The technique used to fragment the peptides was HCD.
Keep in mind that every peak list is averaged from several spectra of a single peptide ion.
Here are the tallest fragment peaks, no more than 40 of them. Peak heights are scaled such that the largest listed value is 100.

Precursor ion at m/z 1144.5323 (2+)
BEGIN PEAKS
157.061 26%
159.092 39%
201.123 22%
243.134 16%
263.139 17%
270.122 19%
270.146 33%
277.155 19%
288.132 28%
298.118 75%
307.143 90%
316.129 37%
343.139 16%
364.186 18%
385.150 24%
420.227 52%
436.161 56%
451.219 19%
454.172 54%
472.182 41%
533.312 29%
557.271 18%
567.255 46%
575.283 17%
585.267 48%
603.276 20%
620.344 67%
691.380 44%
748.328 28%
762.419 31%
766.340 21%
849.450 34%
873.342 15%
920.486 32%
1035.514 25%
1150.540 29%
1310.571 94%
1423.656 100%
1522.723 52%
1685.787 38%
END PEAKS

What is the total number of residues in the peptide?
Residues: 20.

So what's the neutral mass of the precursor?
Neutral mass: 2287.050 Da; formula: (m/z − 1.00728) × 2.

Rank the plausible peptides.
EWSSLYVIC(cam)DDASAASLLC(cam)K (firm, 99%)

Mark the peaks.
[(307.143, "y2"), (420.227, "y3"), (533.312, "y4"), (620.344, "y5"), (691.380, "y6"), (762.419, "y7"), (849.450, "y8"), (920.486, "y9"), (1035.514, "y10"), (1150.540, "y11"), (1310.571, "y12"), (1423.656, "y13"), (1522.723, "y14"), (1685.787, "y15"), (316.129, "b2"), (603.276, "b5"), (766.340, "b6"), (567.255, "y11-17^2+"), (298.118, "b2-18"), (385.150, "b3-18"), (472.182, "b4-18"), (585.267, "b5-18"), (748.328, "b6-18"), (288.132, "a2"), (575.283, "a5"), (201.123, "internal-SL"), (263.139, "internal-YV"), (277.155, "internal-LY"), (364.186, "internal-SLY"), (451.219, "internal-SSLY"), (159.092, "W immonium")]

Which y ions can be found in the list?
y2, y3, y4, y5, y6, y7, y8, y9, y10, y11, y12, y13, y14 and y15.